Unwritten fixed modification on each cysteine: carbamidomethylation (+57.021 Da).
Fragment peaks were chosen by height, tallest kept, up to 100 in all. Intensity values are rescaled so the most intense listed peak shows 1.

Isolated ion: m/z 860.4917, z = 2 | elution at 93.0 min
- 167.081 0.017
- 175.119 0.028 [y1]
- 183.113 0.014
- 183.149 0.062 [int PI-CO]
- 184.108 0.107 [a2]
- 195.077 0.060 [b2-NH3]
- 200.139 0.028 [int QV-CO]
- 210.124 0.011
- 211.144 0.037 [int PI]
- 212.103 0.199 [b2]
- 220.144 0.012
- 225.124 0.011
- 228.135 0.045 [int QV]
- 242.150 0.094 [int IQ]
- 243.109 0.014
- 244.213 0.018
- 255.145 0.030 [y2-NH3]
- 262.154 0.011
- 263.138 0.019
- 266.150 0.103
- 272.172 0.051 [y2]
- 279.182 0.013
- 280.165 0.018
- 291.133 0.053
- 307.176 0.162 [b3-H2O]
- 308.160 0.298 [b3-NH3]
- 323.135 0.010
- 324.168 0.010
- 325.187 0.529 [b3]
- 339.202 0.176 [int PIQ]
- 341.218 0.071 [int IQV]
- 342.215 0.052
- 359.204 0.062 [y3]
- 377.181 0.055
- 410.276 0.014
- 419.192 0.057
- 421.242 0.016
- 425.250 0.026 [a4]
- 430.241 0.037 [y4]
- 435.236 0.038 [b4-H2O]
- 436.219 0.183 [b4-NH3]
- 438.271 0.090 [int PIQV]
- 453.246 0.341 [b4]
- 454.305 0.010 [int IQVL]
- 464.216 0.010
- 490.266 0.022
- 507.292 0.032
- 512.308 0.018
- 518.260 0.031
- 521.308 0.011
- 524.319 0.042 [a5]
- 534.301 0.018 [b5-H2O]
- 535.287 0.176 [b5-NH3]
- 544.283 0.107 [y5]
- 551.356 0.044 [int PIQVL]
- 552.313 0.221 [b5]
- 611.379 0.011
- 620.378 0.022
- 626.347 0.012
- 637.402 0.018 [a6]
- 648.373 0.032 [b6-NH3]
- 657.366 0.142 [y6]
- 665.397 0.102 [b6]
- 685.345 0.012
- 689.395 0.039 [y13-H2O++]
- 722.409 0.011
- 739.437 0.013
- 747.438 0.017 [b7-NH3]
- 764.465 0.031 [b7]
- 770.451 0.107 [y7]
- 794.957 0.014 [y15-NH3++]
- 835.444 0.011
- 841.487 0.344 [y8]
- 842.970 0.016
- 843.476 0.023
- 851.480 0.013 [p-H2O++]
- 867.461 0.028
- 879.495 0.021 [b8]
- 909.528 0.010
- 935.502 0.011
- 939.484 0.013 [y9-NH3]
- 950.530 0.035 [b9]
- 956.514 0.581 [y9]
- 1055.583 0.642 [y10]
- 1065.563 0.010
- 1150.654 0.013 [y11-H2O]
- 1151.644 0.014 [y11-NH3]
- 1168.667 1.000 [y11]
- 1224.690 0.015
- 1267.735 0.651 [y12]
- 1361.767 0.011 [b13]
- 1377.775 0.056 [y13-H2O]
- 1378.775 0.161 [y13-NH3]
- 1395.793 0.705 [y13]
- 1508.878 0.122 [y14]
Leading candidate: NPIQVLVDAIINASPR
Match probability: 99%
Not ruled out: -
Mods: none; Elemental formula: C76H130N22O23; Monoisotopic mass: 1718.9679 Da; Error: +0.5 ppm; Intensity explained: 91%; Residues the ladder does not order: N1-P2

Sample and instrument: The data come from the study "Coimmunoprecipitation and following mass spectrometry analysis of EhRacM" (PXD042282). Organism: Entamoeba histolytica HM-1:IMSS. Recorded for this sample: strain: HM-1:IMSS; material: trophozoites; genotype: empty vector (pEhEx-HA mock); treatment: DSP crosslinking; medium: BIS medium; extract: anti-HA co-immunoprecipitation eluate. Protease used: trypsin. Tandem mass spectra were obtained on Orbitrap Fusion Lumos.